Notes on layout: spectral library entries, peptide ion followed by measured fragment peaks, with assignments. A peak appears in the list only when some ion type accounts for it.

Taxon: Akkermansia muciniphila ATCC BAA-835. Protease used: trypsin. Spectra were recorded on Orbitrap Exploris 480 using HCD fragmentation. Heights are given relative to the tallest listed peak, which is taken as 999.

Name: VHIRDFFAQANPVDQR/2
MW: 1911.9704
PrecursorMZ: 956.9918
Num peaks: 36
175.119 78 y1
237.134 57 b2
285.167 20 y2-18
286.151 40 y2-17
303.177 999 y2
350.217 25 b3
401.177 21 y3-17
418.204 21 y3
506.316 35 b4
593.314 18 b10^2
597.297 40 y5-17
604.320 17 b5-17
614.327 56 y5
621.347 90 b5
650.333 27 b11^2
711.347 24 y6-17
728.368 29 y6
799.406 22 y7
838.926 25 y14^2
898.947 25 y15-17^2
915.476 22 b7
927.473 42 y8
947.990 77 precursor-18^2
948.482 273 precursor-17^2
986.520 29 b8
998.509 31 y9
1114.568 21 b9
1145.571 27 y10
1185.615 21 b10
1282.638 19 b11-17
1292.638 87 y11
1299.656 89 b11
1407.661 41 y12
1495.765 18 b13
1610.809 529 b14
1659.816 17 y14-17
Probability: 0.99

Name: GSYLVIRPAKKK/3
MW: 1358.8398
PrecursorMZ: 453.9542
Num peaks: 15
117.065 88 a2
129.102 999 y1-18
130.086 150 y1-17
136.076 446 imm(Y)
145.061 87 b2
147.113 267 y1
275.209 46 y2
290.112 92 b3-18
308.125 47 b3
420.792 110 y7^2
448.282 58 precursor-17^3
470.327 381 y8^2
526.868 443 y9^2
571.390 42 y5
608.401 296 y10^2
Probability: 0.99

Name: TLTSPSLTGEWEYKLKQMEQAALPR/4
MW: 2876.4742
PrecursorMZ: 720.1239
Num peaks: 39
101.071 109 imm(Q)
102.055 77 imm(E)
136.076 90 imm(Y)
159.092 54 imm(W)
161.093 90 TS-28 internal
175.119 54 y1
185.092 125 SP internal
187.144 999 a2
189.087 65 TS internal
215.139 400 b2
272.170 70 y2
298.177 87 b3-18
316.188 67 b3
385.206 94 b4-18
456.292 74 y4
527.330 80 y5
586.312 58 y10^2
655.391 96 y6
715.873 55 precursor-17^4
726.706 80 y18^3
764.411 64 y19^3
784.429 85 y7
788.437 126 y13^2
793.416 60 y20^3
793.744 113 y20^3 isotope
801.425 69 b8
825.767 609 y21^3
854.775 94 y22^3
855.105 178 y22^3 isotope
915.479 118 y8
946.001 94 y15^2
1010.515 58 y16^2
1039.030 274 y17^2
1043.532 120 y9
1089.560 350 y18^2
1146.091 91 y19^2
1171.613 58 y10
1189.618 164 y20^2
1238.142 123 y21^2
Probability: 0.99